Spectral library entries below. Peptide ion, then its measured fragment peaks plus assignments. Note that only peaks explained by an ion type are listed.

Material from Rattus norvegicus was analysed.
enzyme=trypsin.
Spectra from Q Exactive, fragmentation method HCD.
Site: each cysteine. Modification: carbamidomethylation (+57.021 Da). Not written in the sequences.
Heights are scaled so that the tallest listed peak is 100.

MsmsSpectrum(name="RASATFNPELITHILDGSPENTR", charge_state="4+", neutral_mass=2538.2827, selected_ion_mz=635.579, msms=[(175.120, 38, "y1"), (308.658, 25, "y5++"), (340.188, 20, "int. PEL"), (386.214, 19, "b4"), (469.254, 36, "b5-H2O"), (487.263, 100, "b5"), (616.305, 72, "y5"), (703.341, 18, "y6"), (748.371, 96, "b7"), (760.356, 64, "y7"), (839.417, 29, "y15-NH3++"), (875.390, 59, "y8"), (988.468, 70, "y9"), (1101.550, 21, "y10"), (1238.610, 23, "y11"), (1339.665, 18, "y12")])
Confidence: almost certain, 99%